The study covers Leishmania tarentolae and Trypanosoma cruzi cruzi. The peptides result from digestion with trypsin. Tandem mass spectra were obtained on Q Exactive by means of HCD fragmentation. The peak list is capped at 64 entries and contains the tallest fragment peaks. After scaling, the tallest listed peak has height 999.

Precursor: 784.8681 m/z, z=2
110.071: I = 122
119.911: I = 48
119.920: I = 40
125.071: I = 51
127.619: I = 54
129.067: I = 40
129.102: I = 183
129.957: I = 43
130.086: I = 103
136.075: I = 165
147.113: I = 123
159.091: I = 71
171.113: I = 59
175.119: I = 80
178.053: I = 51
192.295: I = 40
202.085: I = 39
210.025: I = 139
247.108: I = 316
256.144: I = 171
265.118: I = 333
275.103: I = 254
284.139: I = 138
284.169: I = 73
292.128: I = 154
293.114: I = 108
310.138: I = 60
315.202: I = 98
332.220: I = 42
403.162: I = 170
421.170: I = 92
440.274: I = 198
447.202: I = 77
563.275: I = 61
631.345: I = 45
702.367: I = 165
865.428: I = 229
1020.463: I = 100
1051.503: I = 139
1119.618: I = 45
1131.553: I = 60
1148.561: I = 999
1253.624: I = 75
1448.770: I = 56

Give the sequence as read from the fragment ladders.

Precursor (2+) at m/z 784.8681: neutral mass 1567.722 Da.

From a start of water plus a proton (19.018), the y ions read from the C-terminal end:
y1 147.113: +128.095 = K
y2 284.169: +137.056 = H
y3 440.274: +156.105 = R
y5 702.367: +262.093 = possibly D + F, or M + M (order not shown)
y6 865.428: +163.061 = Y
y7 1051.503: +186.075 = W
y8 1148.561: +97.058 = P
Final y -> MH+: 420.17 = an unread stretch

Beginning at a proton (1.007), read the b ions from the N-terminus:
b2 293.114: +292.107 = possibly E + Y (order not shown)
b3 421.170: +128.056 = Q

From these steps alone: [292.107 Da]QPWY[262.093 Da]RHK.

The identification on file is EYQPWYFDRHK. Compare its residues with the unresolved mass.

EY weighs 292.106, for the gap of 292.107.
FD weighs 262.095, for the gap of 262.093.
Its calculated mass is 1567.721 Da, and the precursor gives 1567.722.

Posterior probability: 0.99
Marked peaks:
147.113: y1 +K
284.169: y2 +H
440.274: y3 +R
702.367: y5 +FD
865.428: y6 +Y
1051.503: y7 +W
1148.561: y8 +P
293.114: b2 +EY
421.170: b3 +Q
129.102: y1-H2O
130.086: y1-NH3
275.103: b2-H2O
403.162: b3-H2O
265.118: a2
256.144: internal-PW-CO
284.139: internal-PW
292.128: internal-YQ
447.202: internal-PWY
110.071: immonium H
136.075: immonium Y
159.091: immonium W